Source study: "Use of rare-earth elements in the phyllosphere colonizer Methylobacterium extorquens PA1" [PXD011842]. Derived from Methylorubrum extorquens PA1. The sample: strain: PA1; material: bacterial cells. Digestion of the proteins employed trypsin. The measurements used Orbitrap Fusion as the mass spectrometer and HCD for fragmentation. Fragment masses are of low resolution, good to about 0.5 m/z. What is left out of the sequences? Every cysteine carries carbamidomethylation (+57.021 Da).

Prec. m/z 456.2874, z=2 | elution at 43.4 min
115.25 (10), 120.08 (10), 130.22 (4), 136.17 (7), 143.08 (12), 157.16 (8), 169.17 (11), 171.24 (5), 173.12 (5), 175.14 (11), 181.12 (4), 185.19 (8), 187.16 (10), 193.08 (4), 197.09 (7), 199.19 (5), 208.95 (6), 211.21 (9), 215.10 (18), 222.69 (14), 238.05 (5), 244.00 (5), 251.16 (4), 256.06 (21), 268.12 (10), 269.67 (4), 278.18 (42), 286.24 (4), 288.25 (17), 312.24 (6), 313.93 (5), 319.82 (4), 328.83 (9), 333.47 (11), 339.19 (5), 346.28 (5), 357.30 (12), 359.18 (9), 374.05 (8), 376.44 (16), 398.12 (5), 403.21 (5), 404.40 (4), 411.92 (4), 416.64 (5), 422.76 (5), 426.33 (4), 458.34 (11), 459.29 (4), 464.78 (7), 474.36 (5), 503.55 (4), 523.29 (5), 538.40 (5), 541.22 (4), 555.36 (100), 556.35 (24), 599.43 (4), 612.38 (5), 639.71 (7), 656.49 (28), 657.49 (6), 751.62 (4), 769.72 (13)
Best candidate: AALTPVAIR
Conf.: 99%
PTMs: none; Chemical formula: C41H74N12O11; Monoisotopic mass: 910.5600 Da; Mass error: +0.3 ppm; Share of listed intensity explained: 56%; Bonds covered: 7 of 8; Precursor neutral mass: 910.560 Da
Assigned peaks: a2 at 115.25, b2 at 143.08, y1-H2O at 157.16, y1 at 175.14, b3 at 256.06, y5 2+ at 278.18, y2 at 288.25, y6 2+ at 328.83, b4-H2O at 339.19, b4 at 357.30, y3 at 359.18, y7-H2O 2+ at 376.44, a5 at 426.33, y4 at 458.34, y4 13C at 459.29, y5-NH3 at 538.40, y5 at 555.36, y5 13C at 556.35, y6 at 656.49, y6 13C at 657.49